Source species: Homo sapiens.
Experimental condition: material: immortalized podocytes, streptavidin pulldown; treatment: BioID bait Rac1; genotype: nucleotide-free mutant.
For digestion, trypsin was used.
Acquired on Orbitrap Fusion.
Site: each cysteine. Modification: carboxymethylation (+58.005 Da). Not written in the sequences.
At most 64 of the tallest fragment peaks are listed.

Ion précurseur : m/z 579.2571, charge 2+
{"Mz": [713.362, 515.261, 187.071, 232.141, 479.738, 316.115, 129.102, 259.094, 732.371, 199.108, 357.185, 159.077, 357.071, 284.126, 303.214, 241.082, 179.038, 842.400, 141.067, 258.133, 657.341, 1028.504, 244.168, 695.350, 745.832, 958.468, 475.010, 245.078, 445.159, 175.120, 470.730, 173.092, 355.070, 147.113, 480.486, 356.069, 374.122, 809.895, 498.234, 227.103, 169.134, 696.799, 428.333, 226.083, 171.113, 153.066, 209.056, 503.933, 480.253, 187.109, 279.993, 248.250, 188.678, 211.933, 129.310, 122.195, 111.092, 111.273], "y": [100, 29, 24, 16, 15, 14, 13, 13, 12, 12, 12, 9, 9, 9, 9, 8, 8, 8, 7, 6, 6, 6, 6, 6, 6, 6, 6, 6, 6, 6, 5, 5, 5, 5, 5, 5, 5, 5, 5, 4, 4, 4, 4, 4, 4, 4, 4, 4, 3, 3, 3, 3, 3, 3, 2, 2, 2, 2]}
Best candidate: ADEEPTPADGR, probability 99%
Monoisotopic mass: 1156.4996 Da; Share of listed intensity explained: 60%; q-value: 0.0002; Species: Homo sapiens
Peak assignments: {"a2": 159.077, "internal-PT-CO": 171.113, "y1": 175.120, "b2": 187.071, "internal-PT": 199.108, "internal-EP": 227.103, "y2": 232.141, "internal-EE-H2O": 241.082, "internal-DE": 245.078, "y5^2": 258.133, "internal-EE": 259.094, "internal-PAD": 284.126, "b3": 316.115, "y7^2": 357.185, "internal-DEE": 374.122, "b4": 445.159, "y5-NH3": 498.234, "y5": 515.261, "y7-H2O": 695.350, "y7": 713.362, "y8": 842.400}